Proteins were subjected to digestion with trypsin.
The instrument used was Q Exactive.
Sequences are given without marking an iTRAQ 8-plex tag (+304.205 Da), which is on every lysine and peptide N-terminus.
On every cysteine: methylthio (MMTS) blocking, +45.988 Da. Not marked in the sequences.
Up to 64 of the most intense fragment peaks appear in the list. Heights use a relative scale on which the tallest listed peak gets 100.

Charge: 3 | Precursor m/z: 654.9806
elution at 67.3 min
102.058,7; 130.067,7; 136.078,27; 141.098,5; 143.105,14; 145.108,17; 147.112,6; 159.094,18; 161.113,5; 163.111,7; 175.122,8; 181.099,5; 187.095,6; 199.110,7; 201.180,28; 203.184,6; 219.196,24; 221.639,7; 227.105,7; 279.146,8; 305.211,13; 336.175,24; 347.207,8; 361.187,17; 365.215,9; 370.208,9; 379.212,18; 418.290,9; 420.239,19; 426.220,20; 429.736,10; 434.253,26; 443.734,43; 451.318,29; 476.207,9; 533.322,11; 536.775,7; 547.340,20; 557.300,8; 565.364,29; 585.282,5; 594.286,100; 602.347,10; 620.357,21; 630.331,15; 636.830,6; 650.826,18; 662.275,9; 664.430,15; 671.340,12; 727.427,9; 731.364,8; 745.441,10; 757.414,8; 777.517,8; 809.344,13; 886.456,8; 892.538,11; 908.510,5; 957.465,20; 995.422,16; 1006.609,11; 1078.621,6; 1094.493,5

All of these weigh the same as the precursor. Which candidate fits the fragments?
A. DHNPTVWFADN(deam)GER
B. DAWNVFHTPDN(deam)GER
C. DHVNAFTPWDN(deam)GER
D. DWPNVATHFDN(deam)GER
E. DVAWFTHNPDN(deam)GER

A, peptide DHNPTVWFADN(deam)GER. b and y ions matched: 11 for A, 4 for B, 5 for C, 4 for D and 4 for E.

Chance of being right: 0.99
Fragment annotation: imm. W 159.094; y1 175.122; cleaved tag 305.211; b3(2+) 336.175; y3 361.187; b1 420.239; b5-H2O(2+) 426.220; y4 476.207; b2 557.300; y6 662.275; b3 671.340; y7 809.344; y8 995.422; y9 1094.493